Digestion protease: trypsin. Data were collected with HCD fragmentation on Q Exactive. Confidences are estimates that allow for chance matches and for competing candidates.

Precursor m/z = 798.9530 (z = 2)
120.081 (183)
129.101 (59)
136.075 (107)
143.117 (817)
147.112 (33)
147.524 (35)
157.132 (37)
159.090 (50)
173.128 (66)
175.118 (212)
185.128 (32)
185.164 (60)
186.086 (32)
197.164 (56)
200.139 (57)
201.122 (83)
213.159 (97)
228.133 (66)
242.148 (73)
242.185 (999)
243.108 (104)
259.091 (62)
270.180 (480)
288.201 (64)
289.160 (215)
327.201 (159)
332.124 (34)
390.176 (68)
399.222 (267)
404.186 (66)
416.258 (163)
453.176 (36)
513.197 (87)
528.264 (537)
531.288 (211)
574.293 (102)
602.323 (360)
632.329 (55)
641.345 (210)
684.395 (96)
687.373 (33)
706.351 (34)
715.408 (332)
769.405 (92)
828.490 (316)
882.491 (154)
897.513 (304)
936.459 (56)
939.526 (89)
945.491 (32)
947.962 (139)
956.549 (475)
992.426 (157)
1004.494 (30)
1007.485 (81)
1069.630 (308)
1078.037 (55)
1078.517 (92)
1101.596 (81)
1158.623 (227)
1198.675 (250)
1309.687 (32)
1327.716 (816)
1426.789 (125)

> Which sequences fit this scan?
(+57.02)-IVEEIQLLADQLR, probability 0.90

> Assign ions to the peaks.
175.118 y1, 288.201 y2, 416.258 y3, 531.288 y4, 602.323 y5, 715.408 y6, 828.490 y7, 956.549 y8, 1069.630 y9, 1198.675 y10, 1327.716 y11, 1426.789 y12, 270.180 b2, 399.222 b3, 528.264 b4, 641.345 b5, 769.405 b6, 882.491 b7, 1309.687 b11, 939.526 y8-NH3, 143.117 a1, 242.185 a2, 157.132 internal-LA-CO, 185.128 internal-LA, 242.148 internal-IQ, 259.091 internal-EE

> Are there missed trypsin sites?
No.

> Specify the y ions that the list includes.
y1, y2, y3, y4, y5, y6, y7, y8, y9, y10, y11 and y12.